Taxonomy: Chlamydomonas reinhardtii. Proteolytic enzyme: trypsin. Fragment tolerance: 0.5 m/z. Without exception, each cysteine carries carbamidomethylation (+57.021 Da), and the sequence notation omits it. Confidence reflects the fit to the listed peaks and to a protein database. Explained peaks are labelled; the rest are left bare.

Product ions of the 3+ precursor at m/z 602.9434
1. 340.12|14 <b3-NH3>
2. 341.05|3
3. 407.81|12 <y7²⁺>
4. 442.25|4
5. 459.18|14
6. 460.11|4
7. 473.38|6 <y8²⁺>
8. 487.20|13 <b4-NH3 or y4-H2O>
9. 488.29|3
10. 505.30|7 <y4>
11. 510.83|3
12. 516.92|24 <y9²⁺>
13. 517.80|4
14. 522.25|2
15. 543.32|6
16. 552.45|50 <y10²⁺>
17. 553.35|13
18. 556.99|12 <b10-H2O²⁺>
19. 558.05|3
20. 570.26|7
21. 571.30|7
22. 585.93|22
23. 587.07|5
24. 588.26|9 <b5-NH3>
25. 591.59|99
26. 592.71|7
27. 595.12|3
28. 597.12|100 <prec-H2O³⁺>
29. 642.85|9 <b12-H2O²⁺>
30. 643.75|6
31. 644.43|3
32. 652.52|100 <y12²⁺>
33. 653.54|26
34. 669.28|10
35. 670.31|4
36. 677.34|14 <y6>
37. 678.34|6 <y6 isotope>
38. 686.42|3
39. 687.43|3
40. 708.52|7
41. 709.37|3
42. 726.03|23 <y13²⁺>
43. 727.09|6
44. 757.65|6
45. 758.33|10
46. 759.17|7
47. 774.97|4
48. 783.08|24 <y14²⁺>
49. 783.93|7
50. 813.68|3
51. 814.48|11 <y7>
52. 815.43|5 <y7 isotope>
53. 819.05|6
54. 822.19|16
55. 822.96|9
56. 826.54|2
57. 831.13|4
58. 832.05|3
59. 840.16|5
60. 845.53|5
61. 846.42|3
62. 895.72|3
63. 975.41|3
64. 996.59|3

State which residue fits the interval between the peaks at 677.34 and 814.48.
The spacing comes out at 137.14. That corresponds to histidine (H), residue mass 137.06.

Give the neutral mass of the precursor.
The value is 1805.808 Da, the product of (m/z − 1.00728) and 3.

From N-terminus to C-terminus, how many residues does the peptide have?
The peptide has 16 residues.

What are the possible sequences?
QNNFTVASMHGDMVQK 99%

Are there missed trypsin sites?
Zero missed sites.

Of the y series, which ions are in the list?
y4, y6, y7, y8, y9, y10, y12, y13 and y14.

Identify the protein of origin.
RNA helicase (CHLRE_03g199647v5, A0A2K3DZM1), residues 287 to 302.